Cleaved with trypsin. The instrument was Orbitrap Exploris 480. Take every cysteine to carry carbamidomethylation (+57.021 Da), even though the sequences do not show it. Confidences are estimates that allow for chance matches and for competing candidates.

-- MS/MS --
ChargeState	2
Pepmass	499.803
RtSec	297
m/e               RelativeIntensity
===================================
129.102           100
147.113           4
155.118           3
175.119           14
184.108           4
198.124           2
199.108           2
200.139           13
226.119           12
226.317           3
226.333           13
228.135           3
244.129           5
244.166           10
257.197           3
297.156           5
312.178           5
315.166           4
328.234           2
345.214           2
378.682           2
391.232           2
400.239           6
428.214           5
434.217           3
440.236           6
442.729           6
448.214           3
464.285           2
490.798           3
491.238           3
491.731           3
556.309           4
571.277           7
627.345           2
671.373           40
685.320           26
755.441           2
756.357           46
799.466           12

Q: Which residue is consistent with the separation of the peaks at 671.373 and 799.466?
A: It works out to 128.093, which fits lysine (K) (residue mass 128.095).

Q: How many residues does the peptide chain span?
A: Length: 10 residues.

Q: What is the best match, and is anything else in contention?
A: {"AKKPTGATPK": 0.99}

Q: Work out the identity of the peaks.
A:
* 129.10 = y1-H2O
* 147.11 = y1
* 200.14 = b2
* 228.14 = y5-H2O++
* 244.17 = y2
* 328.23 = b3
* 345.21 = y3
* 391.23 = y8-H2O++
* 400.24 = y8++
* 428.21 = int. PTGAT
* 464.29 = y9++
* 490.80 = parent-H2O++
* 556.31 = y6-H2O
* 671.37 = y7
* 755.44 = b8
* 799.47 = y8

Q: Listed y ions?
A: y1, y2, y3, y7, y8 and y9.

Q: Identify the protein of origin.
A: Histone H1.5 (H1-5, D3ZBN0), residues 127 to 136.